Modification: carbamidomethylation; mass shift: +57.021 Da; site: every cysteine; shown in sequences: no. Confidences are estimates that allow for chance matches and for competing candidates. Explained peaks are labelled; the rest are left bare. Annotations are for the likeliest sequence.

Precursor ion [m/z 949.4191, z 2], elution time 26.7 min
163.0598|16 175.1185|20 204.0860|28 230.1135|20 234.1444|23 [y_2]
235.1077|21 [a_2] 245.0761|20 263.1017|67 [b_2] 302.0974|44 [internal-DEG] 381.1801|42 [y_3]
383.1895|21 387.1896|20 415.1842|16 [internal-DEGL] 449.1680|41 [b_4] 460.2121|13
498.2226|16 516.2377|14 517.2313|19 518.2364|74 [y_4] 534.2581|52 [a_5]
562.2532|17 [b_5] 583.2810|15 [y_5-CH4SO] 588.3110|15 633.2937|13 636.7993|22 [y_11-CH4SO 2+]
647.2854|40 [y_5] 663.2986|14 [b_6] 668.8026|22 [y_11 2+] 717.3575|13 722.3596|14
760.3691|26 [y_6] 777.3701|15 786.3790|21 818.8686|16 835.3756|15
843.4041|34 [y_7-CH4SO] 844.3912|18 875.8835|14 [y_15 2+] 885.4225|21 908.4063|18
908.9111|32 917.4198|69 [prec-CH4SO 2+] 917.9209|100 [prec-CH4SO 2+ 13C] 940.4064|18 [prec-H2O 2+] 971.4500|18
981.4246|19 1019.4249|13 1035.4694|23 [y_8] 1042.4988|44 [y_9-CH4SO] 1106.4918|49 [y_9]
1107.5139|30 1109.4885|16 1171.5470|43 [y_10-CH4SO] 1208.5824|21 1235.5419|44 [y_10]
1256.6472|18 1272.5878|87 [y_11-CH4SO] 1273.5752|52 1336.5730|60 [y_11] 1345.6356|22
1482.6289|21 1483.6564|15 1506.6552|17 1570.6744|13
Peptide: FDEGLTEAQM[Oxidation]IEHM[Oxidation]SK [99%]
Mods: oxidation on M10 and oxidation on M14
Cleavages seen: 12 of 15
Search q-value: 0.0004
Neutral mass: 1896.824 Da
Order not fixed by the main ion series: E3-G4, Q9-M10, S15-K16

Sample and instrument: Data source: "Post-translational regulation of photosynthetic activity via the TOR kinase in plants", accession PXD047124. Species sampled: Nicotiana benthamiana. Conditions of this sample: material: leaf; treatment: biotin labelling; time: 30 min; extract: streptavidin enrichment of biotinylated proteins. Proteolysis: trypsin. Instrument = Q Exactive; fragmentation = HCD.